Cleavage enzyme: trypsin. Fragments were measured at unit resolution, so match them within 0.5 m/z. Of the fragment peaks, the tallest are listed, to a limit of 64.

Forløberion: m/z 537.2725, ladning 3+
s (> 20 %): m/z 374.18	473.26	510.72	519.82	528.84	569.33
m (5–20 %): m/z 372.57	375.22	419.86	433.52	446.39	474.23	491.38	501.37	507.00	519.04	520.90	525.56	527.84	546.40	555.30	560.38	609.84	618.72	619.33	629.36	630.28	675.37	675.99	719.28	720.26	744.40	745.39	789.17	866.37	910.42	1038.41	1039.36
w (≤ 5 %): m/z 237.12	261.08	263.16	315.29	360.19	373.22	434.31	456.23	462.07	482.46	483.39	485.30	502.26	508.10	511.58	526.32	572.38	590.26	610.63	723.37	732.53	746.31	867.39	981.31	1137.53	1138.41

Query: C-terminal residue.
Lysine, K.

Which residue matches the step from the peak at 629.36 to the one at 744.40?
The separation is 115.04, consistent with aspartate (D) at residue mass 115.03.

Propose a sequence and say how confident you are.
WFQQEFDGVVLNK [0.99]

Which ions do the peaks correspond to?
237.12 (y4++); 261.08 (y2); 315.29 (y6++); 374.18 (y3); 433.52 (b6++); 446.39 (y8++); 456.23 (y4-NH3); 462.07 (b3); 473.26 (y4); 474.23 (y4 M+1); 491.38 (b7++); 510.72 (y9++ or b8-H2O++); 519.82 (b8++); 555.30 (y5-NH3); 560.38 (b9-H2O++); 569.33 (b9++); 572.38 (y5); 590.26 (b4); 609.84 (b10-H2O++); 618.72 (b10++); 629.36 (y6); 630.28 (y6 M+1); 675.37 (b11++); 719.28 (b5); 720.26 (b5 M+1); 723.37 (b12-H2O++); 744.40 (y7); 745.39 (y7 M+1); 866.37 (b6); 867.39 (b6 M+1); 981.31 (b7); 1038.41 (b8); 1039.36 (b8 M+1); 1137.53 (b9)

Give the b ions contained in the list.
b3, b4, b5, b6, b7, b8, b9, b10 and b11.

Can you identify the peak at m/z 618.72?
The ion b10++ accounts for m/z 618.72: the first 10 residues (WFQQEFDGVV), charge 2+.

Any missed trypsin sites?
No missed cleavages.

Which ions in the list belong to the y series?
y2, y3, y4, y5, y6, y7 and y8.